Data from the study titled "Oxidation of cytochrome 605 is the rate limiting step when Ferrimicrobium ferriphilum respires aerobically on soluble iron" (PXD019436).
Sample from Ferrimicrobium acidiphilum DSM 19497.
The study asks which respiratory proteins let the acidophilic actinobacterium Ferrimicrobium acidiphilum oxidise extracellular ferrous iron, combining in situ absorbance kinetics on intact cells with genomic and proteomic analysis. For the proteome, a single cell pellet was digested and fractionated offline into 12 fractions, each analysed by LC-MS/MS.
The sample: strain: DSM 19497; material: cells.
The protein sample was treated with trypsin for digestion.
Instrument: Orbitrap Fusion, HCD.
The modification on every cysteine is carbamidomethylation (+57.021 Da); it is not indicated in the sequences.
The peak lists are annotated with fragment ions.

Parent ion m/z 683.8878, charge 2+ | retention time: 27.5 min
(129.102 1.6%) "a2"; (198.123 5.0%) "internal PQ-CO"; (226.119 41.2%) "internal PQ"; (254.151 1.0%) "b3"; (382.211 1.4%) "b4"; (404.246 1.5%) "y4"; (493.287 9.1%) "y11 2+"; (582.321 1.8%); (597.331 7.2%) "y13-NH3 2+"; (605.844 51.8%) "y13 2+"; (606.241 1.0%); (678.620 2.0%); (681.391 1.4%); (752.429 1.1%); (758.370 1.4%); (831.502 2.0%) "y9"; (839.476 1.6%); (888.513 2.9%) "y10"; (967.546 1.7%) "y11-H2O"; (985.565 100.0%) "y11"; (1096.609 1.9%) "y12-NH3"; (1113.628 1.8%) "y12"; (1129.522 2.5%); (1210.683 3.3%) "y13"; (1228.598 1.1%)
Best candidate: GVPQPGGSLAVVASK (0.90)
Modifications: none; Chemical formula: C60H103N17O19; Monoisotopic mass: 1365.7616 Da; Explained intensity: 94%; Bond coverage: 6 of 14; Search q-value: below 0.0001; Protein match: Uncharacterized protein (FEAC_09110, A0A0D8FW20); Location: 274-288; Order taken from the database: G1-V2, G7-V11, V12-K15